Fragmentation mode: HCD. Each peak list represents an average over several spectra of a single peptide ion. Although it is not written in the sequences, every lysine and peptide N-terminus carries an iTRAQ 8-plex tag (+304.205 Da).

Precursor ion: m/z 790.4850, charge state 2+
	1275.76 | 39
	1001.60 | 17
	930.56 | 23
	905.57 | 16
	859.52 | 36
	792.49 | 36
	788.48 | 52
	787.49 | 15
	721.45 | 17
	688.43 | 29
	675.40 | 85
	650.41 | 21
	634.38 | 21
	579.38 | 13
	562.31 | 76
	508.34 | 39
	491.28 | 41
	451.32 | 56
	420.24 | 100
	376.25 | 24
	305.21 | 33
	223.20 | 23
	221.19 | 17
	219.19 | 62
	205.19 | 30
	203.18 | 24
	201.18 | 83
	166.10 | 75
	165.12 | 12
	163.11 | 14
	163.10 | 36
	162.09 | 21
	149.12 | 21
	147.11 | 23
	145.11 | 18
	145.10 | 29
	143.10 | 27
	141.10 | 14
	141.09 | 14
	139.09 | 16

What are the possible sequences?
{"DAALIAAAQK": "confident, 99%"}

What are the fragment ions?
m/z 420.24: b(1)
m/z 675.40: b(4)
m/z 562.31: b(3)
m/z 451.32: y(1)
m/z 788.48: b(5)
m/z 491.28: b(2)
m/z 792.49: y(5)
m/z 859.52: b(6)
m/z 305.21: whole tag
m/z 930.56: b(7)
m/z 650.41: y(3)
m/z 721.45: y(4)
m/z 1001.60: b(8)
m/z 905.57: y(6)
m/z 579.38: y(2)

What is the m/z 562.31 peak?
Peak m/z 562.31 -> b(3): the first 3 residues (DAA), charge 1+.

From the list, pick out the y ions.
y1, y2, y3, y4, y5 and y6.

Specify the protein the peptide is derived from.
Protein YciF (yciF, P21362), residues 99 to 108.